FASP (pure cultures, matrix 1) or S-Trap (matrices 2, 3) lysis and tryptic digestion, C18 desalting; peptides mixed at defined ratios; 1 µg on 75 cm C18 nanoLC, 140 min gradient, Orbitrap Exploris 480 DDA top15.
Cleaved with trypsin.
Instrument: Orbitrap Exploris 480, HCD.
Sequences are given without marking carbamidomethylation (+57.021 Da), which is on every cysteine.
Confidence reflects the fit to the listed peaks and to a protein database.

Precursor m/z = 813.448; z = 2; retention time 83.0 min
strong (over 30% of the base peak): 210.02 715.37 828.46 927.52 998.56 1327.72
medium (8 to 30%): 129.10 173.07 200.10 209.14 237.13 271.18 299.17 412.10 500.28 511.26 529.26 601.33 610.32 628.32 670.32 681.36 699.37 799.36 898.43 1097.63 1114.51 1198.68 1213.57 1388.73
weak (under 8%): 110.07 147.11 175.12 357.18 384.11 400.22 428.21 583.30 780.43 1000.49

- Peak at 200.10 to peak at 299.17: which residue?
  The step is 99.07; valine (V) has residue mass 99.07 and matches it.

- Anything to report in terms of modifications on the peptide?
  None.

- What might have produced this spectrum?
  AAGVETVAVINTPVER, 99%

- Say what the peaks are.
  175.12 y1; 200.10 b3; 271.18 a4; 299.17 b4; 357.18 int. AGVE; 400.22 a5; 428.21 b5; 500.28 y4; 529.26 b6; 601.33 y5; 610.32 b7-H2O; 628.32 b7; 681.36 b8-H2O; 699.37 b8; 715.37 y6; 828.46 y7; 927.52 y8; 998.56 y9; 1097.63 y10; 1198.68 y11; 1327.72 y12

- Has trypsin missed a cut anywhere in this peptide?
  No site was missed.